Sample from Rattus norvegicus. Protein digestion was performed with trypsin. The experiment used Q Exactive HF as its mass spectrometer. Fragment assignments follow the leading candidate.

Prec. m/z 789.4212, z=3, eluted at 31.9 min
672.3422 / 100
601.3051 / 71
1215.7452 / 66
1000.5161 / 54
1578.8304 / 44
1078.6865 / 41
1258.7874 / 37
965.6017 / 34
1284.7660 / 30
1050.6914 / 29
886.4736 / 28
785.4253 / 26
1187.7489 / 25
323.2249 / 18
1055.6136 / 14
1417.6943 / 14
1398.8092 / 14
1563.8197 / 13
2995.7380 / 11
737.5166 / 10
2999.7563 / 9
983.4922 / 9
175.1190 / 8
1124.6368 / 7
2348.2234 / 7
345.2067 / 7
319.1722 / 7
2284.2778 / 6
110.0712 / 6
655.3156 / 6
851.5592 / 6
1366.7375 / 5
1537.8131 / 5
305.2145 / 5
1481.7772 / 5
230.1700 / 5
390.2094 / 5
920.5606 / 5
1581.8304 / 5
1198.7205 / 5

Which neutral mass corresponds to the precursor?
Neutral mass: 2365.242 Da; formula: (m/z − 1.00728) × 3.

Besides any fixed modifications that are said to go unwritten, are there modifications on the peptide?
Yep: a TMTpro tag on the N-terminus, a TMTpro tag on K1 and trioxidation on C6.

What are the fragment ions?
175.1190	y1
319.1722	y3
390.2094	y4
601.3051	y6
672.3422	y7
785.4253	y8
886.4736	y9
1000.5161	y10
737.5166	b1
851.5592	b2
965.6017	b3
1078.6865	b4
1215.7452	b5
1366.7375	b6
1581.8304	b8
655.3156	y7-NH3
983.4922	y10-NH3
1198.7205	b5-NH3
1563.8197	b8-H2O
1050.6914	a4
1187.7489	a5
110.0712	imm. H
305.2145	intact tag

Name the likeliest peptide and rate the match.
[+304.2071]-K[+304.2071]NNIHC[+47.9847]NTIAPNAGSR
Confidence in the match: 0.90